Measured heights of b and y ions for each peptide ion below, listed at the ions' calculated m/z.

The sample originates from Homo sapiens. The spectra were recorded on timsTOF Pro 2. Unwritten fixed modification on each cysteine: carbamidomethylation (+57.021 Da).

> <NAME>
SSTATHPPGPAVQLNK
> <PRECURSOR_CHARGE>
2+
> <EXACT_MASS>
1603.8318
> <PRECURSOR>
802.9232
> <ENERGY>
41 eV
1) 347.156;198 "b4"
2) 374.240;759 "y3"
3) 448.204;727 "b5"
4) 502.298;654 "y4"
5) 585.263;999 "b6"
6) 601.367;249 "y5"
7) 682.315;354 "b7"
8) 769.457;695 "y7"
9) 826.478;493 "y8"
10) 836.390;345 "b9"
11) 923.531;290 "y9"
12) 1004.480;239 "b11"
13) 1020.584;856 "y10"
14) 1103.548;147 "b12"
15) 1157.643;175 "y11"
16) 1231.607;129 "b13"
17) 1344.691;309 "b14"
$$$$

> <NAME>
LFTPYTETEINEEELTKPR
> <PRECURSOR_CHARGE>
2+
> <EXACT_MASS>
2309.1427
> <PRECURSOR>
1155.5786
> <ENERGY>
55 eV
1) 400.267;144 "y3"
2) 501.314;433 "y4"
3) 614.398;999 "y5"
4) 743.441;609 "y6"
5) 852.414;379 "b7"
6) 872.484;320 "y7"
7) 953.461;347 "b8"
8) 1001.526;491 "y8"
9) 1115.569;294 "y9"
10) 1195.588;48 "b10"
11) 1228.653;358 "y10"
12) 1438.674;219 "b12"
13) 1458.743;395 "y12"
$$$$

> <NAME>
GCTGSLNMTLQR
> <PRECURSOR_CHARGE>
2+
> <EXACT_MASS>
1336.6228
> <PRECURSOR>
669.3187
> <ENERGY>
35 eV
1) 303.178;907 "y2"
2) 319.107;705 "b3"
3) 416.262;881 "y3"
4) 517.309;881 "y4"
5) 648.350;890 "y5"
6) 762.393;243 "y6"
7) 875.477;957 "y7"
8) 962.509;554 "y8"
9) 1019.530;999 "y9"
10) 1120.578;714 "y10"
$$$$

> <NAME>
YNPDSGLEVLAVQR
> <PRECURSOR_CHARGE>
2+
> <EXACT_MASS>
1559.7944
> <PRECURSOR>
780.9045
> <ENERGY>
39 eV
1) 303.178;999 "y2"
2) 375.166;520 "b3"
3) 473.283;240 "y4"
4) 586.367;678 "y5"
5) 685.436;308 "y6"
6) 814.478;335 "y7"
7) 975.442;719 "b9"
8) 1071.616;472 "y10"
9) 1283.695;678 "y12"
$$$$

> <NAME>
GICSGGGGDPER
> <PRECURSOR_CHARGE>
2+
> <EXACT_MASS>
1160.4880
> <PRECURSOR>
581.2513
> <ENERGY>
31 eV
1) 401.214;624 "y3"
2) 573.263;370 "y5"
3) 630.284;603 "y6"
4) 687.306;365 "y7"
5) 744.327;984 "y8"
6) 761.288;46 "b9"
7) 831.359;999 "y9"
8) 987.384;568 "b11"
9) 991.390;385 "y10"
$$$$

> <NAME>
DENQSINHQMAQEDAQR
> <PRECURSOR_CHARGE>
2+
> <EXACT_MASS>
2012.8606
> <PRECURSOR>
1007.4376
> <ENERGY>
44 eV
1) 303.178;410 "y2"
2) 359.120;428 "b3"
3) 374.215;446 "y3"
4) 487.178;442 "b4"
5) 489.242;449 "y4"
6) 574.210;661 "b5"
7) 618.284;68 "y5"
8) 687.294;259 "b6"
9) 746.343;420 "y6"
10) 801.337;270 "b7"
11) 817.380;212 "y7"
12) 938.396;654 "b8"
13) 948.420;981 "y8"
14) 1066.455;288 "b9"
15) 1076.479;999 "y9"
16) 1197.495;75 "b10"
17) 1213.538;234 "y10"
18) 1268.532;151 "b11"
19) 1327.581;431 "y11"
20) 1396.591;72 "b12"
21) 1527.697;442 "y13"
22) 1640.661;453 "b14"
$$$$

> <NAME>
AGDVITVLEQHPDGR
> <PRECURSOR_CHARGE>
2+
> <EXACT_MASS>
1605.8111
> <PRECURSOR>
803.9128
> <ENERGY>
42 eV
1) 444.220;979 "y4"
2) 581.279;487 "y5"
3) 838.380;363 "y7"
4) 951.464;818 "y8"
5) 1151.580;999 "y10"
6) 1163.605;305 "b11"
7) 1260.658;117 "b12"
$$$$

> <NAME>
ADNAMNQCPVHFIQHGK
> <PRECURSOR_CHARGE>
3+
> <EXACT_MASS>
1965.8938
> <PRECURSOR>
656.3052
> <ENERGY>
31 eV
1) 301.114;440 "b3"
2) 372.151;935 "b4"
3) 469.252;644 "y4"
4) 503.192;419 "b5"
5) 531.796;666 "y9++"
6) 611.811;999 "y10++"
7) 732.862;370 "y12++"
8) 798.382;462 "y13++"
9) 866.463;311 "y7"
10) 1062.584;301 "y9"
11) 1222.615;247 "y10"
$$$$